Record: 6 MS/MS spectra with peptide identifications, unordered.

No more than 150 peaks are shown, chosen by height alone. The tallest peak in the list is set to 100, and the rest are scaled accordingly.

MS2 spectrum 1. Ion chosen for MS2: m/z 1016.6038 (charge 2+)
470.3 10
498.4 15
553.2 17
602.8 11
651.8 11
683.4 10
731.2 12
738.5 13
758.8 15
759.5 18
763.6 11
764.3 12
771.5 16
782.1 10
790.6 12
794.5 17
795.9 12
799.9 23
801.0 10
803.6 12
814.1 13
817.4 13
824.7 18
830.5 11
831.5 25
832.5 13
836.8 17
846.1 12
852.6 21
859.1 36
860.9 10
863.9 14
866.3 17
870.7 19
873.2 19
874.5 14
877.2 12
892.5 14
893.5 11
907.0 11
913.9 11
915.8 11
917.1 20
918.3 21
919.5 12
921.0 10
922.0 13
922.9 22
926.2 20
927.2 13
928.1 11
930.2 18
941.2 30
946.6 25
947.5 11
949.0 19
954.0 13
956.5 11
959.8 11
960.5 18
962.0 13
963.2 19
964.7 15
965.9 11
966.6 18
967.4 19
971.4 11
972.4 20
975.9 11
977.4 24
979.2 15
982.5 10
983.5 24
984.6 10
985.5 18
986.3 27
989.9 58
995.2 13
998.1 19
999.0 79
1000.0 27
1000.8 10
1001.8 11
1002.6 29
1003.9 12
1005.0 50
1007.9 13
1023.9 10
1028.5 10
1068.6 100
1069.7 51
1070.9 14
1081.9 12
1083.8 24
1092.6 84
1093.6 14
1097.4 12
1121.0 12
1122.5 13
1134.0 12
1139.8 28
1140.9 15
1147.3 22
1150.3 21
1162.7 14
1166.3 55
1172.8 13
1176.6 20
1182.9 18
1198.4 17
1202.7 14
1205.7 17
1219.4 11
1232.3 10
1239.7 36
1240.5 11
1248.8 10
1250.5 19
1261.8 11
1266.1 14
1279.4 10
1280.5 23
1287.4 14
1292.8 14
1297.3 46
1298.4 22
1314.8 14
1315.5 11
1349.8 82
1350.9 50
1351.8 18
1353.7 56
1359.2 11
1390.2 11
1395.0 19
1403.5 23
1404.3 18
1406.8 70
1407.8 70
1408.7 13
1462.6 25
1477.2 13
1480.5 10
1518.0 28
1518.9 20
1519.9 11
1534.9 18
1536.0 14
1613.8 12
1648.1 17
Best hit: SLLALQGPLAPTVLQHFVK (0.90)
Explained peaks: a5 = 470.3; b5 = 498.4; b7 = 683.4; y6 = 771.5; y7 = 870.7; b10 = 964.7; precursor-H2O^2 = 1007.9; y9 = 1068.6; y9 isotope = 1069.7; y10 = 1139.8; y10 isotope = 1140.9; b12 = 1162.7; b13 = 1261.8; y12 = 1349.8; y12 isotope = 1350.9; y13 = 1406.8; y13 isotope = 1407.8; y14 = 1534.9; y14 isotope = 1536.0; y15 = 1648.1

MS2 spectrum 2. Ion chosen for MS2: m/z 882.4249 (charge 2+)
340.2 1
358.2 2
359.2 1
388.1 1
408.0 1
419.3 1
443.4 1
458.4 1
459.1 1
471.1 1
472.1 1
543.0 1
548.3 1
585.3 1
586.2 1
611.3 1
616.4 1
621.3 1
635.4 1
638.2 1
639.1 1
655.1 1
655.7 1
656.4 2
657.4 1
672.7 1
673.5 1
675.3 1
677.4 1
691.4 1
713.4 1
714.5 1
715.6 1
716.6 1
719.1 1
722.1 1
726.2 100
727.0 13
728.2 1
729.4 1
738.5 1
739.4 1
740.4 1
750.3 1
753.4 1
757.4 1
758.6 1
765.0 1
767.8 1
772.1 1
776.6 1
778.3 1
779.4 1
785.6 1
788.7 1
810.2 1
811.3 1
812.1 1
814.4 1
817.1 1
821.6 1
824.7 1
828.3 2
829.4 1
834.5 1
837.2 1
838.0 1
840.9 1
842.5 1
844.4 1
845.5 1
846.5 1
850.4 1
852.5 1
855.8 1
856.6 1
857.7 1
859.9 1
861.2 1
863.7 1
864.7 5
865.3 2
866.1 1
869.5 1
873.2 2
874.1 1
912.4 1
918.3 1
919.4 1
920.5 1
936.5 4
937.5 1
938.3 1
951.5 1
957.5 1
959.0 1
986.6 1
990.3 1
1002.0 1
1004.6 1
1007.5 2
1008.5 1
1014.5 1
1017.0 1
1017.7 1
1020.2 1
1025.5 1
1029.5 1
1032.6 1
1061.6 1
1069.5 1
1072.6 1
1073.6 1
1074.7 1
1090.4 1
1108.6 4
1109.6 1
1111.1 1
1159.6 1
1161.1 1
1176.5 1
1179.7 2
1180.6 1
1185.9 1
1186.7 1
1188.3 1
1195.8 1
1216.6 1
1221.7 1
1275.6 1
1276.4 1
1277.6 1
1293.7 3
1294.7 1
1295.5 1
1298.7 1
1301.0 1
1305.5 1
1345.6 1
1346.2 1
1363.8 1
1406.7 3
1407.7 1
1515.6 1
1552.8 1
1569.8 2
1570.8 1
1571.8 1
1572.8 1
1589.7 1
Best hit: GHYLNATAGTTEEMLR (0.90)
Explained peaks: b6 = 656.4; b6 isotope = 657.4; y8 = 936.5; y8 isotope = 937.5; y9 = 1007.5; y9 isotope = 1008.5; y10 = 1108.6; y10 isotope = 1109.6; y11 = 1179.7; y11 isotope = 1180.6; y12 = 1293.7; y12 isotope = 1294.7; y13 = 1406.7; y13 isotope = 1407.7

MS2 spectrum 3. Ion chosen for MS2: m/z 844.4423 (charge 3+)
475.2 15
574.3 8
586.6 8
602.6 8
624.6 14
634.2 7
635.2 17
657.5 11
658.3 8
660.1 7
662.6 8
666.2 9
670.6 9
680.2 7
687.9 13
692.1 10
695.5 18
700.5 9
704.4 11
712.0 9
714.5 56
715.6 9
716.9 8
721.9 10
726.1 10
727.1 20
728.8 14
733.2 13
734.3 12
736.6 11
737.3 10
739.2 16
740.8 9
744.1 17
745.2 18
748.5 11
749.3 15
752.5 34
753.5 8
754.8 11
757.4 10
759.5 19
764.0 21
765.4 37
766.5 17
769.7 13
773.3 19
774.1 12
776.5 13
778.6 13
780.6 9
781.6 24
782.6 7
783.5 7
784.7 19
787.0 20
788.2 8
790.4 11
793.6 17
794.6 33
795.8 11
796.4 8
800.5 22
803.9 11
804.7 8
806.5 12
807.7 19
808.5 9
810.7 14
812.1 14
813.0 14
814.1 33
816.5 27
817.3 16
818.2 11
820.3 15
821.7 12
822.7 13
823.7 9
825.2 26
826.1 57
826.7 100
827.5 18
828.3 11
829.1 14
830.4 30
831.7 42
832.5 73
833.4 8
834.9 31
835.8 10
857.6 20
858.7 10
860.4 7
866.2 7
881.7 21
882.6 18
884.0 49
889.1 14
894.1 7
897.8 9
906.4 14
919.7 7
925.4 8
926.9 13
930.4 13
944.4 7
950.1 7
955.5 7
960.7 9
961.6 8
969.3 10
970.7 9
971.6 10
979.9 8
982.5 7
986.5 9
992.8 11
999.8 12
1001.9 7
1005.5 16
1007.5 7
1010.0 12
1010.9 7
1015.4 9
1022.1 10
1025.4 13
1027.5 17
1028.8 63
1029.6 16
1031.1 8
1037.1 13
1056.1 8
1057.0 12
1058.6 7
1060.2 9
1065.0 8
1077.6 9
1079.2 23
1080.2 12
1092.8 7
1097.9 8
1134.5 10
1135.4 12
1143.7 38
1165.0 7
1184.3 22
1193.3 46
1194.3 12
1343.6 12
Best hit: THLQDAVPLTLGQEFSGYVTQVK (0.99)
Explained peaks: y5 = 574.3; b11-H2O^2 = 586.6; y13^2 = 728.8; b14^2 = 752.5; b7 = 765.4; b7 isotope = 766.5; y7 = 794.6; y7 isotope = 795.8; b15^2 = 826.1; y8 = 881.7; y16^2 = 884.0; y18^2 = 969.3; b18^2 = 979.9; y9 = 1028.8; b10-H2O = 1058.6; b21^2 = 1143.7; b22^2 = 1193.3

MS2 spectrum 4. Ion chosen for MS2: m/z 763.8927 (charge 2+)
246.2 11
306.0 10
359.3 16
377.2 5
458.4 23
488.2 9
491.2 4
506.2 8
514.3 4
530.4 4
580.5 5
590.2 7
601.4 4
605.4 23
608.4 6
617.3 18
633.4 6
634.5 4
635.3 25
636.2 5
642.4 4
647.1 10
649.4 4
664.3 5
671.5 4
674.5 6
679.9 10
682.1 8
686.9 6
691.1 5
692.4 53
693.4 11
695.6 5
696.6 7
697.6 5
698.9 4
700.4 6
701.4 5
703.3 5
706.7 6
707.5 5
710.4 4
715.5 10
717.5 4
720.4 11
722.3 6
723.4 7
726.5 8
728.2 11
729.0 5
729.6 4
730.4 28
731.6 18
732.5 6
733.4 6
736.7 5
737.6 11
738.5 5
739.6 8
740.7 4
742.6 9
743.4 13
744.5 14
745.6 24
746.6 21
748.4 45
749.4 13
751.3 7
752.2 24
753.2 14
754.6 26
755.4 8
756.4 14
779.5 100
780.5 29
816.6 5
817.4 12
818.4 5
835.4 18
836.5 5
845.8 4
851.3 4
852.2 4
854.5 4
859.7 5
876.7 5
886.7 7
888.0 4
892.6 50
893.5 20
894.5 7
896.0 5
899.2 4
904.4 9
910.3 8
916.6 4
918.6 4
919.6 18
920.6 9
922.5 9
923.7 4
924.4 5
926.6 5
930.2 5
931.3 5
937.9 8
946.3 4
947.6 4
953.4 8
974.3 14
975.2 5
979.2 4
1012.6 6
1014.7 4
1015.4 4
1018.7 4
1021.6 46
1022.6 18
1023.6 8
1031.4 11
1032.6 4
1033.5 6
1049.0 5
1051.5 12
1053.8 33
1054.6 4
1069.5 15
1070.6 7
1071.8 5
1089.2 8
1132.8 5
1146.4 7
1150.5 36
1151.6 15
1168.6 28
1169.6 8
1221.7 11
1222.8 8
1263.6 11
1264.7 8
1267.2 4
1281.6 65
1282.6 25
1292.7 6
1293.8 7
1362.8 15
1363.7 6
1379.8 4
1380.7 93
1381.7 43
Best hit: SFAAEEISSM[+15.9949]VLVK (0.99)
Explained peaks: y2 = 246.2; b3 = 306.0; y3 = 359.3; b4 = 377.2; y4 = 458.4; b5-H2O = 488.2; b5 = 506.2; y5 = 605.4; b6-H2O = 617.3; b6 = 635.3; b6 isotope = 636.2; y12^2 = 647.1; y6-H2O = 674.5; y6 = 692.4; y6 isotope = 693.4; y13^2 or a7 = 720.4; b7-H2O = 730.4; b7 = 748.4; b7 isotope = 749.4; y7 = 779.5; y7 isotope = 780.5; b8-H2O = 817.4; b8-H2O isotope = 818.4; b8 = 835.4; b8 isotope = 836.5; y8 = 892.6; y8 isotope = 893.5; b9-H2O = 904.4; b9 = 922.5; y9 = 1021.6; y9 isotope = 1022.6; b10-H2O = 1051.5; b10 = 1069.5; b10 isotope = 1070.6; y10 = 1150.5; y10 isotope = 1151.6; b11 = 1168.6; b11 isotope = 1169.6; y11 = 1221.7; y11 isotope = 1222.8; b12-H2O = 1263.6; b12-H2O isotope = 1264.7; b12 = 1281.6; b12 isotope = 1282.6; y12 = 1292.7; y12 isotope = 1293.8; b13-H2O = 1362.8; b13-H2O isotope = 1363.7; b13 = 1380.7; b13 isotope = 1381.7

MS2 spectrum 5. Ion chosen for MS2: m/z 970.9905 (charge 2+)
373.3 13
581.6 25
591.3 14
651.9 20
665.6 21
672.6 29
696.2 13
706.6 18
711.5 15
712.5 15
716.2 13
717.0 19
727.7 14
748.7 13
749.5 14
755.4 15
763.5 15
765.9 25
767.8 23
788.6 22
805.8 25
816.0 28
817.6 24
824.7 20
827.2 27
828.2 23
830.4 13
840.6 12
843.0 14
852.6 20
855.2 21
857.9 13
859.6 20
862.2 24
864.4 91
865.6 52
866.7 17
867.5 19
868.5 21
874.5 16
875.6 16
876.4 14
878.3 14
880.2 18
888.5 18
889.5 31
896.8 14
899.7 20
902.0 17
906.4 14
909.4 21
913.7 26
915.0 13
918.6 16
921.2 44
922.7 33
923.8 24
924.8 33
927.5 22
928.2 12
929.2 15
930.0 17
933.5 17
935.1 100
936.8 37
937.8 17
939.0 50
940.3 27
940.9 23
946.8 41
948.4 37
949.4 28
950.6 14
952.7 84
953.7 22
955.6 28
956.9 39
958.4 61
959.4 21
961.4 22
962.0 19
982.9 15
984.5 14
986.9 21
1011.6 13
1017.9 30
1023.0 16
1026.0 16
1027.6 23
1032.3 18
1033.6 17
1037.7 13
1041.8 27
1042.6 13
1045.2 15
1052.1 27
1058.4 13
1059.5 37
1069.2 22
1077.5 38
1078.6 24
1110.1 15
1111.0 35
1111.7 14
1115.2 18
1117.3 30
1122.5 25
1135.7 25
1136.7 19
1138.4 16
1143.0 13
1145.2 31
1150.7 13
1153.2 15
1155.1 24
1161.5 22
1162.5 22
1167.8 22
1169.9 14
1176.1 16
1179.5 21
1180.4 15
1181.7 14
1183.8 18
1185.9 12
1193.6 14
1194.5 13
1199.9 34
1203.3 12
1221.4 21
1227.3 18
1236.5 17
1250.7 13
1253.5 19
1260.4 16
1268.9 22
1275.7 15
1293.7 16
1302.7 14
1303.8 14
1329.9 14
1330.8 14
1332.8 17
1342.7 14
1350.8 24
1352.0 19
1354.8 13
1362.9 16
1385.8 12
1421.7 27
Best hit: AFGMLAGGTGLTPMFQVSR (0.99)
Explained peaks: b6 = 591.3; y7 = 864.4; y7 isotope = 865.6; b11-H2O = 958.4; b11-H2O isotope = 959.4; precursor-H2O^2 = 962.0; b12-H2O = 1059.5; b12 = 1077.5; y10 = 1135.7; y10 isotope = 1136.7; y11 = 1236.5; y12 = 1293.7; y13 = 1350.8; y13 isotope = 1352.0; y14 = 1421.7

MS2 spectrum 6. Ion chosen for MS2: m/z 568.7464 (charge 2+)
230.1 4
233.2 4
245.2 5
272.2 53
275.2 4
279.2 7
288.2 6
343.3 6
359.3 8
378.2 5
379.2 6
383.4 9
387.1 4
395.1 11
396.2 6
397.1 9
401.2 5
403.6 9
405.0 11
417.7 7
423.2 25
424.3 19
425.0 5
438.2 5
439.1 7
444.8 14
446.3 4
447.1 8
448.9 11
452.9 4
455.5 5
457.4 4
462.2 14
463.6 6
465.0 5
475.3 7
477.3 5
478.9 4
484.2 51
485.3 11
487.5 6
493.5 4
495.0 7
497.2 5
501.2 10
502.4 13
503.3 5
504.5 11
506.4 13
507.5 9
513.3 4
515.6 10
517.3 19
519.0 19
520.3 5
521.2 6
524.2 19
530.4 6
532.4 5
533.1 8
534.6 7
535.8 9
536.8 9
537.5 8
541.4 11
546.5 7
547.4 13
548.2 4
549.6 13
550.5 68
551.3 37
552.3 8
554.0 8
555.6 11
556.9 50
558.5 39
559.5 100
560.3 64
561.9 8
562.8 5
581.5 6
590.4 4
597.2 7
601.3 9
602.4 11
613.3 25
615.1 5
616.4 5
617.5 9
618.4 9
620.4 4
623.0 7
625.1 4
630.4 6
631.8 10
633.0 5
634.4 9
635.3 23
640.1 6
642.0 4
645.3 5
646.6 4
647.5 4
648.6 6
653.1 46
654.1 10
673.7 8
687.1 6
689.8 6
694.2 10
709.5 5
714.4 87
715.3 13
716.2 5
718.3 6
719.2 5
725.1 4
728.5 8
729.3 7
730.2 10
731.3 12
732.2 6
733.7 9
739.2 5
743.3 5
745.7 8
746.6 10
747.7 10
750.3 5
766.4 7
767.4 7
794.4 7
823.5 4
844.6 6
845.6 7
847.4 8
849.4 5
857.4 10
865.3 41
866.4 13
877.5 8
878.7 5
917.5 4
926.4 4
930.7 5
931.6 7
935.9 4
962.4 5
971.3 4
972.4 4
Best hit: DSGYTEPDPR (0.99)
Explained peaks: y2 = 272.2; y3 = 387.1; a4 = 395.1; b4 = 423.2; y4 = 484.2; y4 isotope = 485.3; b5 = 524.2; precursor-H2O^2 = 559.5; y5 = 613.3; b6-H2O = 635.3; y6 = 714.4; y6 isotope = 715.3; b7 = 750.3; b8-H2O = 847.4; b8 = 865.3; b8 isotope = 866.4; y8-NH3 = 917.5; b9 = 962.4

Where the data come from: Organism: Ceratopteris richardii. The peptides result from digestion with trypsin. The data come from Orbitrap Fusion. Fragments were measured at unit resolution, so match them within 0.5 m/z.